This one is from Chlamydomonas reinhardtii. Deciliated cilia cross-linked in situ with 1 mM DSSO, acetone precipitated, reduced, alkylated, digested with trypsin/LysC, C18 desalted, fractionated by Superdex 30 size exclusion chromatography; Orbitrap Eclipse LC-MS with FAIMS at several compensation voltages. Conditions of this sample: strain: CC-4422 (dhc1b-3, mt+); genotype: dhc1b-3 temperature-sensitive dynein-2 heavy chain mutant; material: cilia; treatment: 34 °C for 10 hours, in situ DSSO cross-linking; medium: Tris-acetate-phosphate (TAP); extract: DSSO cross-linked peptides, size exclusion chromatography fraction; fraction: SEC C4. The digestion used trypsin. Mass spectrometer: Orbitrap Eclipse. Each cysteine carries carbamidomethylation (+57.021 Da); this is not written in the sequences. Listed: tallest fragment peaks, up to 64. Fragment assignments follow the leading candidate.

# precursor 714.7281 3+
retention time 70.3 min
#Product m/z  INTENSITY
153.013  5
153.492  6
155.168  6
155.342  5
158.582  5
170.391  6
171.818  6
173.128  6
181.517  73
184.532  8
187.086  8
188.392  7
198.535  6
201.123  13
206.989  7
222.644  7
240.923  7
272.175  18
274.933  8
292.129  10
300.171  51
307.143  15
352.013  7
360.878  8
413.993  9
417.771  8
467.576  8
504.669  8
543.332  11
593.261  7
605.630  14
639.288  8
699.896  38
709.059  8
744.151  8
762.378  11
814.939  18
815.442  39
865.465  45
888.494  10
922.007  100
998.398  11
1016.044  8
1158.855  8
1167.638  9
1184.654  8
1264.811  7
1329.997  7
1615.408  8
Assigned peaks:
  922.007 y16^2
  300.171 b2
  865.465 y15^2
  699.896 y12^2
  272.175 a2
  814.939 y14^2
  543.332 y9^2
  709.059 precursor-NH3^3
Sequence: LWLTTEPTDRFPLGVLQR
Estimated confidence: good, 90%
PTMs: none
Formula: C99H156N26O27
Error: -0.4 ppm
Explained intensity: 41%
Bonds covered: 5 of 17
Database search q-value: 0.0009
Protein match: Dynein-1, subspecies f (CHLRE_12g484250v5, A0A2K3D1N8)
Residues: 4119-4136
Organism: Chlamydomonas reinhardtii
Observed mass: 2141.162 Da
Residues whose order the peaks leave open: L1-W2, T5-E6, P7-D9, R10-R18